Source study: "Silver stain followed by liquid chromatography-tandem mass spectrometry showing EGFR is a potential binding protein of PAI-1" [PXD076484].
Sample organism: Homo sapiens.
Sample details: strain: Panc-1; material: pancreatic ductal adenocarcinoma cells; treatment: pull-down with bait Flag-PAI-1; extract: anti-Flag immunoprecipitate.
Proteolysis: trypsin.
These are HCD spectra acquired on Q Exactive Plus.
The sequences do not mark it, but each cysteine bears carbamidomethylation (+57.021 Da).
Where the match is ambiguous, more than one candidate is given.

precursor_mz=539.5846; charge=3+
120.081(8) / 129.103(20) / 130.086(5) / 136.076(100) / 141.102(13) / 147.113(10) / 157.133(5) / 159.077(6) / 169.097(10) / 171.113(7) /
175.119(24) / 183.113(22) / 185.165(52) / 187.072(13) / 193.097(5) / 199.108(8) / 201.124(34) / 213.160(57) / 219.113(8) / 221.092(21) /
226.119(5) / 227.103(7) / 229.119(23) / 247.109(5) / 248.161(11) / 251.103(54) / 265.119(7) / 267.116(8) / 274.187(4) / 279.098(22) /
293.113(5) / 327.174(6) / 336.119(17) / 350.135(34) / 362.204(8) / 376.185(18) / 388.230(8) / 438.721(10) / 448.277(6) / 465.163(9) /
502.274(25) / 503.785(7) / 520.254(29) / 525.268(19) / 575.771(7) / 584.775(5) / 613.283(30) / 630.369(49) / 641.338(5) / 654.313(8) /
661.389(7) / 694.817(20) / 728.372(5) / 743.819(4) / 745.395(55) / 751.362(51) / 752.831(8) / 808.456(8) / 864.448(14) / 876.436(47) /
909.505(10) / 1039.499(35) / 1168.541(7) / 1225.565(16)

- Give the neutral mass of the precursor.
  The calculation (m/z − 1.00728) × 3 returns 1615.732 Da.

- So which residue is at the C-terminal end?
  Arginine, i.e. R.

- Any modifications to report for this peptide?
  Modifications to report: none.

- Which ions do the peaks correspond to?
  136.08 -> imm. Y; 745.40 -> y6; 251.10 -> int(DY-CO); 630.37 -> y5; 876.44 -> y7; 1039.50 -> y8; 350.14 -> int(YGE); 201.12 -> a2; 613.28 -> y10++; 520.25 -> y8++; 502.27 -> y4; 175.12 -> y1; 229.12 -> b2; 279.10 -> int(DY); 221.09 -> int(YG); 694.82 -> y11++; 336.12 -> int(DYG); 1225.57 -> y10; 187.07 -> int(GE); 438.72 -> y7++; 465.16 -> int(DYGE); 388.23 -> y3; 575.77 -> y9-H2O++; 1168.54 -> y9; 265.12 -> int(EY-CO); 159.08 -> int(GE-CO); 193.10 -> int(YG-CO); 728.37 -> y6-NH3; 584.78 -> y9++; 293.11 -> int(EY); 274.19 -> y2; 743.82 -> y12-NH3++

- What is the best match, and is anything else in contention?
  - IDYGEYMDKNNVR (confident)